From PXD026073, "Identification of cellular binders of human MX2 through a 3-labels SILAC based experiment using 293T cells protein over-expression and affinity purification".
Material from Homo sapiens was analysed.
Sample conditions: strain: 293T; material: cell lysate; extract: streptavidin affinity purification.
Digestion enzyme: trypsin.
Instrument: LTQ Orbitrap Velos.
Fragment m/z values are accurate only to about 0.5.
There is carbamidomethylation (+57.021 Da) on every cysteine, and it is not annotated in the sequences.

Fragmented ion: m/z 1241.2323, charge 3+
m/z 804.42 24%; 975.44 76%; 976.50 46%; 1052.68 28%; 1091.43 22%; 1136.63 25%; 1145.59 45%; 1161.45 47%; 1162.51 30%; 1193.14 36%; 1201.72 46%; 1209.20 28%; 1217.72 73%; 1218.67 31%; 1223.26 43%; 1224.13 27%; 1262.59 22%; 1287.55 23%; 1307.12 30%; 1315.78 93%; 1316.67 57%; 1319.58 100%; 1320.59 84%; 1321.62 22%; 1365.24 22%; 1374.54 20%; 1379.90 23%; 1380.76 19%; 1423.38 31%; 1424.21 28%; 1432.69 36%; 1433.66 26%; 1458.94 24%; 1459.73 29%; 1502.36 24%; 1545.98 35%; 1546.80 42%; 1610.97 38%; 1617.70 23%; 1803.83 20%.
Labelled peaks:
- 804.42: y9
- 1091.43: b10
- 1201.72: b23^2
- 1209.20: y25-H2O^2
- 1287.55: b12
- 1307.12: y27-H2O^2
- 1374.54: b13
- 1379.90: y28^2
- 1423.38: y29^2
- 1545.98: y32^2
- 1610.97: y33^2
- 1617.70: b15
- 1803.83: b17
Call: NSNWESSASKPVSGWGEGGQNEIGTWGN[Deamidated]GGNASLASK
Estimated confidence: 30%
Competing matches: NSNWESSASKPVSGWGEGGQN[Deamidated]EIGTWGNGGNASLASK (prob. 15%); NSNWESSASKPVSGWGEGGQNEIGTWGNGGNASLASK selected as M+1 (prob. 15%); NSN[Deamidated]WESSASKPVSGWGEGGQNEIGTWGNGGNASLASK (prob. 10%)